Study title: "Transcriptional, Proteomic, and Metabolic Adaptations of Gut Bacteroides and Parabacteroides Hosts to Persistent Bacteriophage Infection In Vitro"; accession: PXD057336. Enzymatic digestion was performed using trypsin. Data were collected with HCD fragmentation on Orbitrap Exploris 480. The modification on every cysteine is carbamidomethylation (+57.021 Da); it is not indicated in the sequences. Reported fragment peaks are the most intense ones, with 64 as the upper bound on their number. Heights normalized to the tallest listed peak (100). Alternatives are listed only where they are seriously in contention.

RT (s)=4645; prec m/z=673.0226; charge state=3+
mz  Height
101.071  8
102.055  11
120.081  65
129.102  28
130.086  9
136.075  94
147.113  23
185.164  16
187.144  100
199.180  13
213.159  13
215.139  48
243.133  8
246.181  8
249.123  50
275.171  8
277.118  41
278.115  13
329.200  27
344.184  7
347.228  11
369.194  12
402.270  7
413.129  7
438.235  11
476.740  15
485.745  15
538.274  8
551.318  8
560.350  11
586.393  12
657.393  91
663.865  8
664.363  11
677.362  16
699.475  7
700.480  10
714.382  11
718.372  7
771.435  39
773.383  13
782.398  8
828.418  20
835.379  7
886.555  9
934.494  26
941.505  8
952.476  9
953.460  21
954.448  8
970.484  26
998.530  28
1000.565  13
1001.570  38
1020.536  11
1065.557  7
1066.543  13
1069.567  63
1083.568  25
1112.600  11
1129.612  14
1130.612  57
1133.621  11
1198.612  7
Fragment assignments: y1 = 147.113; y3 = 347.228; y7 = 657.393; y7^2 = 329.200; y8 = 771.435; y9 = 934.494; b9 = 970.484; b9^2 = 485.745; b10 = 1083.568; y1-18 = 129.102; y1-17 = 130.086; y4-17^2 = 215.139; b9-18 = 952.476; b9-17 = 953.460; b9-18^2 = 476.740; b10-18 = 1065.557; b10-17 = 1066.543; a1 = 101.071; Imm-E = 102.055; Imm-Y = 136.075
Interpretation: QGLKLEADDLYNPGGVSLK, probability 90%
Molecular formula: C89H145N23O30
Calculated monoisotopic mass: 2016.0528 Da
Mass error: -3.4 ppm
Matched intensity: 40%
Cleavages seen: 6 of 18
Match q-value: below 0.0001
Precursor neutral mass: 2016.046 Da
Residues the ladder does not order: Q1-D9, P13-V16, S17-L18
Another precursor seems to contribute: FEAGLNYLYGAK (2+, m/z 673.34): y3 = 275.171; b2 = 277.118; y4 = 438.235; y5 = 551.318; y6 = 714.382; y8 = 941.505; y9 = 998.530; y10 = 1069.567; y11 = 1198.612